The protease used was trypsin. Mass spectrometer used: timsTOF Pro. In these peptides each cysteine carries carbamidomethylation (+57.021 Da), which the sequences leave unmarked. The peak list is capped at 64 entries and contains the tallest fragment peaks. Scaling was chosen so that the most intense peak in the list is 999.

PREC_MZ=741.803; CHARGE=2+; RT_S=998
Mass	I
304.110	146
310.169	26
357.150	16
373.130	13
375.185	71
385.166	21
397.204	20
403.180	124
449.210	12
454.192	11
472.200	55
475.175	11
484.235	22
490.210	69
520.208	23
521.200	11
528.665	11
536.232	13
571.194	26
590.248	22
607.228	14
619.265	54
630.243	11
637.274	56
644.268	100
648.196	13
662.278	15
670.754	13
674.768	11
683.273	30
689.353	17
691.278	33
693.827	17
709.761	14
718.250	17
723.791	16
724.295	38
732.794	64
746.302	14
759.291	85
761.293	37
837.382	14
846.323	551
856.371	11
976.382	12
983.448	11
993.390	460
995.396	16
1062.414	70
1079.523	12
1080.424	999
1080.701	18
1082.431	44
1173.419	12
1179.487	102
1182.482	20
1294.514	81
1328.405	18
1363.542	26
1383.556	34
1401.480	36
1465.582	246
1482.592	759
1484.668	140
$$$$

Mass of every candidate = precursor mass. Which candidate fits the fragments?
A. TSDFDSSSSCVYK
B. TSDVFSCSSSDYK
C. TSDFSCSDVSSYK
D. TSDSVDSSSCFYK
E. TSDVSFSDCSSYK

Candidate E.

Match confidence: 99%
Peak labels:
b3: 304.11
y2: 310.17
a4: 375.19
b4-18: 385.17
y3: 397.20
b4: 403.18
b5-18: 472.20
y4: 484.24
b5: 490.21
y10^2: 590.25
b6-18: 619.27
b6: 637.27
y5: 644.27
y12^2: 691.28
parent-18^2: 732.79
y6: 759.29
y7: 846.32
y8: 993.39
y9-18: 1062.41
y9: 1080.42
b11: 1173.42
y10: 1179.49
y11: 1294.51
y12-18: 1363.54
parent: 1482.59